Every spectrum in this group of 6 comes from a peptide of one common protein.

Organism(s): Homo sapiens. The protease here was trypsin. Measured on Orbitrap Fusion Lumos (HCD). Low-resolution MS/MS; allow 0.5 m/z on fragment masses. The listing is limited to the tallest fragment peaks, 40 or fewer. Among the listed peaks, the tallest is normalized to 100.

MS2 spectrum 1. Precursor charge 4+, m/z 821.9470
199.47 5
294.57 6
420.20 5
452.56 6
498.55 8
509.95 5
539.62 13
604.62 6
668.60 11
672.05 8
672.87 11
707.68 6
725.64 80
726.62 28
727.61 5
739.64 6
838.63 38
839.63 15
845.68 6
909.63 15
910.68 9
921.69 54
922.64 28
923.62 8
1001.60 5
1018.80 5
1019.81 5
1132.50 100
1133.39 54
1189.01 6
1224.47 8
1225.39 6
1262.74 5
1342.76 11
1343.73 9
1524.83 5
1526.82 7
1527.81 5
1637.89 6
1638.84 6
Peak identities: 294.57 is y2, 452.56 is y4, 539.62 is y5, 668.60 is y6, 725.64 is y7, 838.63 is y8, 420.20 is y8++, 909.63 is y9, 921.69 is b8, 1018.80 is b9, 509.95 is b9++, 1262.74 is b11, 1524.83 is b13, 1637.89 is b14, 1132.50 is b20++, 1189.01 is b21++, 1224.47 is b22++, 707.68 is y7-H2O, 199.47 is a2, 726.62 is y7 13C, 839.63 is y8 13C, 910.68 is y9 13C, 922.64 is b8 13C, 1638.84 is b14 13C
Potential peptides:
- LILSEHEVPPFFDLKPVSVDLALGESGTFK	90%

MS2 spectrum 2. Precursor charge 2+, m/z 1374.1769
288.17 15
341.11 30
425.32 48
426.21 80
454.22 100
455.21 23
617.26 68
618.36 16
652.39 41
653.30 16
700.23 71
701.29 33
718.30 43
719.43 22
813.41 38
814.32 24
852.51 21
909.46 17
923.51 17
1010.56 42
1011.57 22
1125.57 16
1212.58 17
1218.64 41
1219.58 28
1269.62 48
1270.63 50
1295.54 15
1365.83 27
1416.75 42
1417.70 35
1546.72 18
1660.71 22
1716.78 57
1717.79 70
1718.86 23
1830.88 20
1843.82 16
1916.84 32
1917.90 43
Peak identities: 288.17 is y2, 425.32 is y3, 652.39 is y5, 852.51 is y7, 923.51 is y8, 1010.56 is y9, 1125.57 is y10, 1212.58 is y11, 1269.62 is y12, 1416.75 is y13, 1716.78 is y16, 1916.84 is y18, 341.11 is b4, 454.22 is b5, 617.26 is b6, 718.30 is b7, 700.23 is b7-H2O, 813.41 is b8-H2O, 426.21 is a5, 455.21 is b5 13C, 618.36 is b6 13C, 653.30 is y5 13C, 701.29 is b7-H2O 13C, 719.43 is b7 13C, 1011.57 is y9 13C, 1417.70 is y13 13C, 1717.79 is y16 13C, 1917.90 is y18 13C
Potential peptides:
- (pyro)-QDGGLYTLSLGNEFGSDSATVNIHIR	90%

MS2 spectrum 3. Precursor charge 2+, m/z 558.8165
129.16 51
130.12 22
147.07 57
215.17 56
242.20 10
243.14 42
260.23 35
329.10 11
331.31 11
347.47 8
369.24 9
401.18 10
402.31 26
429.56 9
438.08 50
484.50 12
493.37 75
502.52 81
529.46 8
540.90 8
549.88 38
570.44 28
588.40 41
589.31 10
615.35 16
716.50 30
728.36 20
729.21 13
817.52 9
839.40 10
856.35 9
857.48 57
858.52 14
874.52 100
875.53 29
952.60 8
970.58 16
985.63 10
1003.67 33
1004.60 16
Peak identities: 147.07 is y1, 260.23 is y2, 331.31 is y3, 402.31 is y4, 588.40 is y6, 716.50 is y7, 817.52 is y8, 874.52 is y9, 438.08 is y9++, 1003.67 is y10, 502.52 is y10++, 243.14 is b2, 401.18 is b4, 529.46 is b5, 857.48 is b9, 970.58 is b10, 129.16 is y1-H2O, 242.20 is y2-H2O, 570.44 is y6-H2O, 985.63 is y10-H2O, 839.40 is b9-H2O, 952.60 is b10-H2O, 215.17 is a2, 549.88 is prec-H2O++, 589.31 is y6 13C, 858.52 is b9 13C, 875.53 is y9 13C, 1004.60 is y10 13C
Potential peptides:
- IEGTKGEAALK	99%

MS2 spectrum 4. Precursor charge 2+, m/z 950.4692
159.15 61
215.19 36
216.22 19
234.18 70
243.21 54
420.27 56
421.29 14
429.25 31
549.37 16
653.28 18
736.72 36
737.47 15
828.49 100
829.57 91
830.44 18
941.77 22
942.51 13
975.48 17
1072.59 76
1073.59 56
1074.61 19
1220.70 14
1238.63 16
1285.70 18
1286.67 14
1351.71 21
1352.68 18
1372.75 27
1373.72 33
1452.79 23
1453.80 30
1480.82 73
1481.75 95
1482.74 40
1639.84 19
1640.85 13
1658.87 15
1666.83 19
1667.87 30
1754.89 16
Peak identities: 234.18 is y2, 420.27 is y3, 549.37 is y4, 975.48 is y8, 1072.59 is y9, 1285.70 is y11, 1372.75 is y12, 736.72 is y13++, 243.21 is b2, 429.25 is b4, 828.49 is b8, 1220.70 is b12, 1351.71 is b13, 1480.82 is b14, 1666.83 is b15, 1639.84 is y15-H2O, 215.19 is a2, 1452.79 is a14, 941.77 is prec-H2O++, 159.15 is immonium W, 421.29 is y3 13C, 1073.59 is y9 13C, 1286.67 is y11 13C, 1352.68 is b13 13C
Potential peptides:
- LEADVSGRPPPTMEWSK	99%

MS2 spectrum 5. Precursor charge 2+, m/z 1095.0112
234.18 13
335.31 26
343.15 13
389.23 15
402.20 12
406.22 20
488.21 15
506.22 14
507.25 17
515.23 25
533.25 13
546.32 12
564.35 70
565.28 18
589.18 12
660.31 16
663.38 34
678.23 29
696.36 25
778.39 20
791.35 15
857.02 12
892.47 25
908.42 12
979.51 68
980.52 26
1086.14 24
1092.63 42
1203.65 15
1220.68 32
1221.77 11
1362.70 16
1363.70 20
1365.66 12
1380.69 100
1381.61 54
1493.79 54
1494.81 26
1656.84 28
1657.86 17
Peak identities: 234.18 is y2, 335.31 is y3, 406.22 is y4, 507.25 is y5, 564.35 is y6, 663.38 is y7, 778.39 is y8, 892.47 is y9, 979.51 is y10, 1092.63 is y11, 1220.68 is y12, 1380.69 is y13, 1493.79 is y14, 1656.84 is y15, 533.25 is b6, 696.36 is b7, 389.23 is y4-NH3, 546.32 is y6-H2O, 1203.65 is y12-NH3, 1362.70 is y13-H2O, 1363.70 is y13-NH3, 515.23 is b6-H2O, 678.23 is b7-H2O, 791.35 is b8-H2O, 1086.14 is prec-H2O++, 565.28 is y6 13C, 980.52 is y10 13C, 1221.77 is y12 13C, 1381.61 is y13 13C, 1494.81 is y14 13C, 1657.86 is y15 13C
Potential peptides:
- ATDSGTYIC(cam)QLSNDVGTATSK	99%

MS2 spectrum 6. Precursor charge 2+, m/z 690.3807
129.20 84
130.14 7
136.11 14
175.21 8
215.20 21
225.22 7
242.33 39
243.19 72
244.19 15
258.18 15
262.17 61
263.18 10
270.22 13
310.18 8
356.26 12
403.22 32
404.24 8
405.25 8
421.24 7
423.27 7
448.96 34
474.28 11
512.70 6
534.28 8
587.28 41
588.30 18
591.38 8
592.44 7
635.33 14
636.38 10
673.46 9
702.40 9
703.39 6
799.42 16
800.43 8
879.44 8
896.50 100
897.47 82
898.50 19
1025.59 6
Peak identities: 175.21 is y1, 262.17 is y2, 474.28 is y4, 587.28 is y5, 702.40 is y6, 799.42 is y7, 896.50 is y8, 448.96 is y8++, 512.70 is y9++, 243.19 is b2, 356.26 is b3, 879.44 is y8-NH3, 225.22 is b2-H2O, 215.20 is a2, 588.30 is y5 13C, 800.43 is y7 13C
Potential peptides:
- LELKPPDIPDSR	99%

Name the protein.
Titin (TTN, Q8WZ42).